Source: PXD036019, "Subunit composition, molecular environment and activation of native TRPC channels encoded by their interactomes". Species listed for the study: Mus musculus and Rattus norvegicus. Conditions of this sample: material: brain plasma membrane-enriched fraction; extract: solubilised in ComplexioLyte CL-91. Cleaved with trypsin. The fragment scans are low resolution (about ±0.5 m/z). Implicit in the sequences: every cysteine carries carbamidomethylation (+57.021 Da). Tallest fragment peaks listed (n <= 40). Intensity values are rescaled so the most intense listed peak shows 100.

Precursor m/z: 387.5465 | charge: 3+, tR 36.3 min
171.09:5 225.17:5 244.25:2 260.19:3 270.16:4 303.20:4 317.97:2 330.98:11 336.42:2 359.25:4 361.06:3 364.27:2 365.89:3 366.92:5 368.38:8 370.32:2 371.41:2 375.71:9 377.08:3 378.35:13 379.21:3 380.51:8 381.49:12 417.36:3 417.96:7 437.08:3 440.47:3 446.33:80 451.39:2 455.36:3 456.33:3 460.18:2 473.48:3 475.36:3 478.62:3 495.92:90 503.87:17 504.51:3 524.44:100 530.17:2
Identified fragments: 171.09 = b2, 270.16 = b3, 303.20 = y2, 330.98 = y9+++, 381.49 = p-H2O+++, 446.33 = y8++, 495.92 = y9++, 524.44 = y10++
Peptide call: LGVGVTDSEKR
Posterior probability: 0.99
Mods: none | Theoretical neutral mass: 1159.6197 Da | Precursor mass error: -1.7 ppm | Intensity explained: 69% | Bond coverage: 4 of 10 | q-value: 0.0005 | Neutral mass: 1159.618 Da | Order taken from the database: G4-E9, K10-R11